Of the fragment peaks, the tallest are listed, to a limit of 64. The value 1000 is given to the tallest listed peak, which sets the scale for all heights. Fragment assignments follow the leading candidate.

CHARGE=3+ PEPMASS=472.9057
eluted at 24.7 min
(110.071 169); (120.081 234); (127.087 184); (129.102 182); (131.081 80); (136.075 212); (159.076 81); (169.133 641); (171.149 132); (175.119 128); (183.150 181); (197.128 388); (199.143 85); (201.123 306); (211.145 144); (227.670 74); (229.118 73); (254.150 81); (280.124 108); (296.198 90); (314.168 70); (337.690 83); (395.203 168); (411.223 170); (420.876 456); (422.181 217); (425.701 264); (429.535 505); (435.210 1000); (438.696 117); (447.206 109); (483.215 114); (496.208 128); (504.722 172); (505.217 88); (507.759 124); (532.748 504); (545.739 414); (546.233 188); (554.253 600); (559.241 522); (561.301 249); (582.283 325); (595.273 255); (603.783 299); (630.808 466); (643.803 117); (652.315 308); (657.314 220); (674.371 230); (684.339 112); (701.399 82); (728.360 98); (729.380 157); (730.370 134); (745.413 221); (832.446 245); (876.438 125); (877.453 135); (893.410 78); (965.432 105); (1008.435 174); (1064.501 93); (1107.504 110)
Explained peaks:
  175.119 y1
  422.181 y3
  559.241 y4
  280.124 y4²⁺
  893.410 y6
  447.206 y6²⁺
  1008.435 y7
  504.722 y7²⁺
  1107.504 y8
  554.253 y8²⁺
  603.783 y9²⁺
  652.315 y10²⁺
  435.210 y10³⁺
  211.145 b2
  438.696 y6-NH3²⁺
  496.208 y7-NH3²⁺
  545.739 y8-NH3²⁺
  595.273 y9-NH3²⁺
  643.803 y10-NH3²⁺
  183.150 a2
  296.198 int(PVV)
  411.223 int(PVVD)
  110.071 imm H
  136.075 imm Y
Peptide: LPVVDYK[Carbamyl]HC[Carbamidomethyl]SR (0.85); or something unlisted (0.15)
Molecular formula: C61H97N19O18S
Cleavages seen: 8 of 10
Protein match: Chymotrypsin-like elastase family member 3A (CELA3A, P09093)
Protein positions: 180-190
Taxon: Homo sapiens

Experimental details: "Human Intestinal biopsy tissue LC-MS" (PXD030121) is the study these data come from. Organism: Homo sapiens. The sample: material: colon biopsy tissue; clinical group: severe ulcerative colitis; treatment: none (no infliximab history). Digestion protease: trypsin. Instrument = Orbitrap Exploris 480; fragmentation = HCD.